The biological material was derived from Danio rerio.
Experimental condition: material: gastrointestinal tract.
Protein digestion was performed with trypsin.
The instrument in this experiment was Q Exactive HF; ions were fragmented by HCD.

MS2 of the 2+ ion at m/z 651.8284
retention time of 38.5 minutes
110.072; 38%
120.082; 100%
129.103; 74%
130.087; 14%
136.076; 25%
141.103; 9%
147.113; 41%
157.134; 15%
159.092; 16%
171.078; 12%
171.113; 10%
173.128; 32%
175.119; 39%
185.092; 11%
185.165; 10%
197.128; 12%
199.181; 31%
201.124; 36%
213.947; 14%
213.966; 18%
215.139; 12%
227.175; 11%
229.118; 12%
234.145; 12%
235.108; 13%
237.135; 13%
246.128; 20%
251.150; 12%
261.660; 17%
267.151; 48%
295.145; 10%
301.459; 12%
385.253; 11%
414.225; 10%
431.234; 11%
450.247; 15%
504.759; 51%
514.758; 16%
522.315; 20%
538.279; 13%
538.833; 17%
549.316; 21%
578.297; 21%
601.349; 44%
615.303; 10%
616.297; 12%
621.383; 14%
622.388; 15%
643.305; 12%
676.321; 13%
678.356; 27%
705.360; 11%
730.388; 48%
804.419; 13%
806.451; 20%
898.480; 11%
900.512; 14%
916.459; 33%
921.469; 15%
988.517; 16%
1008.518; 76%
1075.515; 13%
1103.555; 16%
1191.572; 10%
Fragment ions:
175.119	y1 +R
450.247	y3 +FQ
549.316	y4 +V
678.356	y5 +E
806.451	y6 +K
921.469	y7 +D
1008.518	y8 +S
504.759	y8++
578.297	y9++ +F
295.145	b2 +FF
267.151	a2
120.082	F immonium
Best match: FFSDKEVFQR (high)
PTMs: none | Theoretical neutral mass: 1301.6404 Da | Explained intensity: 32% | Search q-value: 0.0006 | Order not fixed by the main ion series: F8-Q9